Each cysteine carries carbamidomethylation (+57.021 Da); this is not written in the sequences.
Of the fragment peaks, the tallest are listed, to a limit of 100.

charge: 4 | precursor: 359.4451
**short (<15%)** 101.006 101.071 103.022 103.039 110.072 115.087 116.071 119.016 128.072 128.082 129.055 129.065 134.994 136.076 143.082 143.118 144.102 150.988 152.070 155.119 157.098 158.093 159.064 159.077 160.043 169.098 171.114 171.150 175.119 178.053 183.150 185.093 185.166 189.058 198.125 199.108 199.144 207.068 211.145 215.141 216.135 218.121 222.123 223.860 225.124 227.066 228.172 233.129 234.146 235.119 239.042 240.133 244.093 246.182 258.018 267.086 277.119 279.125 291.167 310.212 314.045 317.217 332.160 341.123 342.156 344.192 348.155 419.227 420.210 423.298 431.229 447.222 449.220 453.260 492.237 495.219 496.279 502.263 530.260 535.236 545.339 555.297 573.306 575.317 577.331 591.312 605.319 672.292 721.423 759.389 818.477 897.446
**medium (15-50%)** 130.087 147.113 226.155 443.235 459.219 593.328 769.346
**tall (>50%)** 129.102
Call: SKQDASPKP[Oxidation]YAVK
Probability correct: 0.65
Other possibilities: other (prob. 0.35)
Measured neutral mass: 1433.751 Da
Assigned peaks:
y1: 147.11
y2: 246.18
y3: 317.22
y5: 593.33
y6: 721.42
y7: 818.48
y8++: 453.26
b2: 216.14
b3: 344.19
b4: 459.22
b5: 530.26
y1-H2O: 129.10
y1-NH3: 130.09
y2-H2O: 228.17
b2-H2O: 198.13
b2-NH3: 199.11
a5: 502.26
int P[Oxidation]YA: 348.16
int P[Oxidation]YAV: 447.22
int PKP[Oxidation]YA: 573.31
immonium Q: 101.07
immonium Y: 136.08

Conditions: The study's record names Chlamydomonas reinhardtii and Saccharomyces cerevisiae. The study asks how the ER membrane protein Ema19 affects the fate of mitochondrial precursor proteins that fail to be imported in yeast. The sample: material: cell lysate; medium: full medium with 2% glucose; extract: GFP-Trap co-immunoprecipitation, on-bead tryptic digest. The peptides result from digestion with trypsin. Acquisition instrument: Q Exactive HF. Note that fragments of known charge are reported as if singly charged.